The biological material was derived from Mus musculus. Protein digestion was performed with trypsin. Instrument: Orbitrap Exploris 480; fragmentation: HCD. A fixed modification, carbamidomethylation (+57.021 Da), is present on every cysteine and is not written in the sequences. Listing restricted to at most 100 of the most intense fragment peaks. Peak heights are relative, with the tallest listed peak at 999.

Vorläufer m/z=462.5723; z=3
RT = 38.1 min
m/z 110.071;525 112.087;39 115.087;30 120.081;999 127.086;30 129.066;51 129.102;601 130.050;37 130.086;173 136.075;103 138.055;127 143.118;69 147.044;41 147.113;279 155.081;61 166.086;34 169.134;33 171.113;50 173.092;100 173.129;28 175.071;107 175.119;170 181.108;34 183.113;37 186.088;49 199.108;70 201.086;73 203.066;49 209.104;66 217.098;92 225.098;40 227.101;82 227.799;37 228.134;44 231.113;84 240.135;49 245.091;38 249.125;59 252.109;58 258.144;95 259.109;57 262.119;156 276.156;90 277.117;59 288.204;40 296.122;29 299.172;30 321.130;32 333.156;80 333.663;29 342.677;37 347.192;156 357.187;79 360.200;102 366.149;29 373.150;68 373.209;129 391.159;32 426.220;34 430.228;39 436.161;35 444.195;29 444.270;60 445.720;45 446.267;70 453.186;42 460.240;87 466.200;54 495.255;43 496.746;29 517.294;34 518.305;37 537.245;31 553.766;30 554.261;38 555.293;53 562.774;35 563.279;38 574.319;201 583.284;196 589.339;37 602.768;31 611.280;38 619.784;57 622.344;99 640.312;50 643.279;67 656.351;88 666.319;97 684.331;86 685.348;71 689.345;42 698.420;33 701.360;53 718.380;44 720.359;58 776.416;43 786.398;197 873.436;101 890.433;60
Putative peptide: AERPETQGAVAEK
Probability: 99%
Formula: C57H96N18O22
Calculated monoisotopic mass: 1384.6947 Da
Matched intensity: 33%
Bond coverage: 10 of 12
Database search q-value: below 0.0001
Source protein: Ras and Rab interactor 1 (Rin1, Q921Q7)
Neutral mass: 1384.695 Da
Stretches of unproven order: A1-E2, P4-E5
Peak annotations: 112.087 [imm(R-NH3)], 129.102 [y1-H2O], 130.086 [y1-NH3], 147.113 [y1], 173.092 [a2], 201.086 [b2], 228.134 [GAV internal], 258.144 [y2-H2O], 276.156 [y2], 299.172 [GAVA internal], 333.663 [b6-H2O++], 347.192 [y3], 357.187 [b3], 446.267 [y4], 517.294 [y5], 555.293 [a5], 574.319 [y6], 583.284 [b5], 666.319 [b6-H2O], 684.331 [b6], 685.348 [y7-NH3], 786.398 [y8-NH3]